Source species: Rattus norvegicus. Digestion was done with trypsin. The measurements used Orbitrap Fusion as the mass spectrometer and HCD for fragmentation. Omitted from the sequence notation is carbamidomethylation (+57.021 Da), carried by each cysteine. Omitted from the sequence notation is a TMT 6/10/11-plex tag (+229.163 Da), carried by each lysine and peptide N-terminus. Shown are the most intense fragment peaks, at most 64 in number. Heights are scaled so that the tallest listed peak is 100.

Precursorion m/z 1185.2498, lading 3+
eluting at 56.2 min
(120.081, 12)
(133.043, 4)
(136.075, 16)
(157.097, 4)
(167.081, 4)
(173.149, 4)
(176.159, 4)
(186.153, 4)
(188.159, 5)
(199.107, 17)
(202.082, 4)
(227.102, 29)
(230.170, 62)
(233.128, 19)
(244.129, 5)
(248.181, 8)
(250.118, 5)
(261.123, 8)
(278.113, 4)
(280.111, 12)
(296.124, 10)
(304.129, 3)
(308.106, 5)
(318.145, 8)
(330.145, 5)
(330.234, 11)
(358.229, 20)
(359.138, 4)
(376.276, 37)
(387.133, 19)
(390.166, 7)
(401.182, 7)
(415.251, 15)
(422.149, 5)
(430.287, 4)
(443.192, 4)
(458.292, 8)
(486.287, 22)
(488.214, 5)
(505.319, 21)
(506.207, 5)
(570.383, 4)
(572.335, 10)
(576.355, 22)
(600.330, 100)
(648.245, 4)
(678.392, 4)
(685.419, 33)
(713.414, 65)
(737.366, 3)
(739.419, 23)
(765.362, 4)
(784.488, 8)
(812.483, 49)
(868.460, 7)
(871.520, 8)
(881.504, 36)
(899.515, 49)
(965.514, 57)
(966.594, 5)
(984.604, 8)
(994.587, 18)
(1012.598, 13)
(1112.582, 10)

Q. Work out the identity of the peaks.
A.
* 376.276 = y1
* 505.319 = y2
* 576.355 = y3
* 739.419 = y4
* 868.460 = y5
* 965.514 = y6
* 1112.582 = y7
* 358.229 = b1
* 415.251 = b2
* 486.287 = b3
* 600.330 = b4
* 713.414 = b5
* 812.483 = b6
* 899.515 = b7
* 1012.598 = b8
* 737.366 = y10-NH3^2+
* 881.504 = b7-H2O
* 994.587 = b8-H2O
* 330.234 = a1
* 458.292 = a3
* 572.335 = a4
* 685.419 = a5
* 784.488 = a6
* 871.520 = a7
* 984.604 = a8
* 199.107 = int. PE-CO
* 202.082 = int. NS
* 227.102 = int. PE
* 233.128 = int. PY-CO
* 250.118 = int. NY-CO
* 261.123 = int. PY
* 278.113 = int. NY
* 280.111 = int. CF-CO
* 308.106 = int. CF
* 318.145 = int. PYG
* 387.133 = int. PEC
* 390.166 = int. PEY
* 422.149 = int. CFN
* 648.245 = int. PECFN
* 120.081 = F immonium
* 133.043 = C(cam) immonium
* 136.075 = Y immonium
* 230.170 = tag ion

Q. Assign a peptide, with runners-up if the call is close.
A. QGANIVSLPECFNSPYGTNYFPEYAEK
How sure: 99%

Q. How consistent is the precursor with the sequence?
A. Theoretical m/z = 1185.2498, thus error = 0.0 ppm.

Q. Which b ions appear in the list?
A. b1, b2, b3, b4, b5, b6, b7 and b8.

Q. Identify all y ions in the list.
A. y1, y2, y3, y4, y5, y6 and y7.

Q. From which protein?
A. Omega-amidase NIT2 (Nit2, Q497B0), residues 34 to 60.